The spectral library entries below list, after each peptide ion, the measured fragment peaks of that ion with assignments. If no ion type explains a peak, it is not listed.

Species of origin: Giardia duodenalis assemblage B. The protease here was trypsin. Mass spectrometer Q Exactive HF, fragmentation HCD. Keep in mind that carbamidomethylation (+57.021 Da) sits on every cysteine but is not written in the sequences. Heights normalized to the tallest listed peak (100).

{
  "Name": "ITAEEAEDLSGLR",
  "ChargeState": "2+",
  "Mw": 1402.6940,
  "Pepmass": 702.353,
  "data": {"175.119": [100, "y1"], "187.144": [65, "a2"], "197.128": [66, "b2-H2O"], "215.139": [61, "b2"], "268.166": [40, "b3-H2O"], "432.256": [80, "y4"], "545.341": [94, "y5"], "660.370": [38, "y6"], "789.408": [46, "y7"], "860.451": [88, "y8"], "989.491": [57, "y9"], "1118.531": [42, "y10"], "1189.570": [84, "y11"]}
}
Match probability: 99%

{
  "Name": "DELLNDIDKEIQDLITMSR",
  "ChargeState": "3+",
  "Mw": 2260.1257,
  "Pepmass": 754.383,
  "data": {"175.119": [11, "y1"], "199.181": [11, "int(LL-CO)"], "201.124": [8, "int(DI-CO)"], "217.082": [17, "a2"], "227.175": [6, "int(LL)"], "229.118": [7, "int(DI)"], "230.077": [6, "int(ND)"], "240.134": [44, "int(KE-H2O)"], "244.093": [7, "int(QD)"], "245.076": [59, "b2"], "258.145": [38, "int(KE)"], "262.153": [7, "y2"], "343.162": [11, "int(LND)"], "358.160": [32, "b3"], "371.229": [100, "int(KEI)"], "494.240": [38, "y4"], "607.326": [25, "y5"], "720.402": [18, "y6"], "835.431": [22, "y7"], "895.945": [7, "y15^2"], "963.499": [25, "y8"], "1076.563": [18, "y9"], "1185.553": [13, "b10"], "1205.601": [6, "y10"]}
}
Match probability: 99%

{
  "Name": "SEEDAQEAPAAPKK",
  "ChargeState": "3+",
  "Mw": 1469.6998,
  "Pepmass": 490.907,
  "data": {"102.055": [31, "immonium E"], "129.102": [50, "y1-H2O"], "130.086": [22, "y1-NH3"], "147.113": [40, "y1"], "189.087": [56, "a2"], "217.081": [47, "b2"], "226.155": [31, "int(PK)"], "306.197": [43, "y6^2"], "372.260": [45, "y3"], "443.298": [17, "y4"], "611.387": [100, "y6"], "682.426": [22, "y7"]}
}
Match probability: 99%